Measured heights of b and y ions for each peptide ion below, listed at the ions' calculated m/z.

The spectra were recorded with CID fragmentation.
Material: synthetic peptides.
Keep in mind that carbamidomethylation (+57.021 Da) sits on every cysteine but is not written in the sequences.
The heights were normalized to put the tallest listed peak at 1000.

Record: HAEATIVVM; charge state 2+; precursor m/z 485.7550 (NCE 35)
1. 150.058  50 <y1>
2. 205.095  1 <b4(2+)>
3. 209.103  1 <b2>
4. 249.127  153 <y2>
5. 312.161  3 <b6(2+)>
6. 338.146  2 <b3>
7. 348.195  23 <y3>
8. 361.695  193 <b7(2+)>
9. 411.229  1000 <b8(2+)>
10. 461.279  7 <y4>
11. 510.231  5 <b5>
12. 562.327  3 <y5>
13. 623.315  38 <b6>
14. 633.364  2 <y6>
15. 722.383  297 <b7>
16. 762.407  1 <y7>
17. 821.452  237 <b8>
18. 833.444  1 <y8>

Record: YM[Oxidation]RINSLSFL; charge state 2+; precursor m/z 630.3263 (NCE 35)
1. 279.170  469 <y2>
2. 311.106  38 <b2>
3. 347.671  9 <b5(2+)>
4. 366.202  209 <y3>
5. 447.729  39 <b7(2+)>
6. 467.207  90 <b3>
7. 475.277  19 <y8(2+)>
8. 479.286  72 <y4>
9. 491.245  194 <b8(2+)>
10. 548.795  15 <y9(2+)>
11. 564.779  826 <b9(2+)>
12. 566.318  109 <y5>
13. 580.291  167 <b4>
14. 680.361  72 <y6>
15. 694.334  236 <b5>
16. 781.366  157 <b6>
17. 793.445  39 <y7>
18. 894.450  1000 <b7>
19. 949.547  125 <y8>
20. 981.482  925 <b8>
21. 1096.582  8 <y9>
22. 1128.551  77 <b9>

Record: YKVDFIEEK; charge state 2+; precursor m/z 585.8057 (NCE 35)
1. 276.155  70 <y2>
2. 292.166  188 <b2>
3. 327.168  1 <b5(2+)>
4. 333.179  1 <y5(2+)>
5. 383.710  1 <b6(2+)>
6. 390.692  3 <y6(2+)>
7. 391.234  117 <b3>
8. 405.198  26 <y3>
9. 440.227  1 <y7(2+)>
10. 448.232  1 <b7(2+)>
11. 504.274  118 <y8(2+)>
12. 506.261  81 <b4>
13. 512.753  2 <b8(2+)>
14. 518.282  34 <y4>
15. 653.329  20 <b5>
16. 665.350  155 <y5>
17. 766.413  46 <b6>
18. 780.377  322 <y6>
19. 879.446  1000 <y7>
20. 895.456  144 <b7>
21. 1007.541  16 <y8>
22. 1024.499  49 <b8>

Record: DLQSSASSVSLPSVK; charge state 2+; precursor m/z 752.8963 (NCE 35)
1. 229.118  7 <b2>
2. 246.181  17 <y2>
3. 333.213  21 <y3>
4. 357.177  28 <b3>
5. 365.229  2 <y7(2+)>
6. 430.266  1000 <y4>
7. 444.209  38 <b4>
8. 452.261  6 <y9(2+)>
9. 531.241  26 <b5>
10. 531.295  26 <y11(2+)>
11. 543.350  283 <y5>
12. 574.812  9 <y12(2+)>
13. 602.278  93 <b6>
14. 630.382  540 <y6>
15. 689.310  99 <b7>
16. 695.383  30 <y14(2+)>
17. 729.451  126 <y7>
18. 776.342  34 <b8>
19. 816.483  127 <y8>
20. 875.411  115 <b9>
21. 903.515  268 <y9>
22. 962.443  185 <b10>
23. 974.552  163 <y10>
24. 1061.584  59 <y11>
25. 1075.527  300 <b11>
26. 1148.616  113 <y12>
27. 1172.579  20 <b12>
28. 1259.611  12 <b13>
29. 1276.674  7 <y13>
30. 1358.680  49 <b14>

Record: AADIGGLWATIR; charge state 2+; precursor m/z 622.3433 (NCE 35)
1. 175.119  4 <y1>
2. 258.108  214 <b3>
3. 288.203  84 <y2>
4. 371.193  161 <b4>
5. 380.229  1 <y6(2+)>
6. 389.251  263 <y3>
7. 408.740  1 <y7(2+)>
8. 428.214  176 <b5>
9. 437.251  3 <y8(2+)>
10. 460.288  370 <y4>
11. 485.235  61 <b6>
12. 493.793  33 <y9(2+)>
13. 551.306  170 <y10(2+)>
14. 586.825  23 <y11(2+)>
15. 598.320  397 <b7>
16. 646.367  573 <y5>
17. 759.451  104 <y6>
18. 784.399  251 <b8>
19. 816.473  399 <y7>
20. 855.436  219 <b9>
21. 873.494  1000 <y8>
22. 956.484  101 <b10>
23. 986.578  91 <y9>
24. 1069.568  46 <b11>
25. 1101.605  44 <y10>
26. 1172.642  1 <y11>

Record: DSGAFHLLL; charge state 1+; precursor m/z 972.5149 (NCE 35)
1. 331.125  2 <b4>
2. 358.270  2 <y3>
3. 478.193  7 <b5>
4. 495.329  49 <y4>
5. 615.252  222 <b6>
6. 642.397  25 <y5>
7. 713.434  10 <y6>
8. 728.336  829 <b7>
9. 770.456  30 <y7>
10. 841.420  1000 <b8>
11. 857.488  133 <y8>